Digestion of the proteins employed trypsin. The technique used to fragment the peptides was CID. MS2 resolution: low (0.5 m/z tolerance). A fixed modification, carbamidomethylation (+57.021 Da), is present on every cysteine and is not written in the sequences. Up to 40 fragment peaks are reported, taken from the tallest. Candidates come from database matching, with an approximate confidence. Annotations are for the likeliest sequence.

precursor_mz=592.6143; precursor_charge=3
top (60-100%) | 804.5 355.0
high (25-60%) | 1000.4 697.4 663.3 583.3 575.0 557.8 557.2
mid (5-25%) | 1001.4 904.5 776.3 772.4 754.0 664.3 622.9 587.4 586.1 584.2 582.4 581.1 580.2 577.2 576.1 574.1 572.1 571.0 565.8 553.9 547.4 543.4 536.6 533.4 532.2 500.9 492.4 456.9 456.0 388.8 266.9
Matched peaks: y4+ 532.2, y4++ 266.9, y5+ +M 663.3, y6+ +I 776.3, y6++ 388.8, y13++ 772.4, b9+ 1000.4, b9++ 500.9, b10++ +I 557.2, b11++ +M 622.9, y5+ isotope 664.3, b9+ isotope 1001.4
Best candidate: TMEINPENAIMDELR, probability 0.90
Precursor mass error: -1.1 ppm
Cleavages seen: 4 of 14
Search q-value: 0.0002
Precursor neutral mass: 1774.821 Da
Order not fixed by the main ion series: T1-M2, E3-A9, D12-R15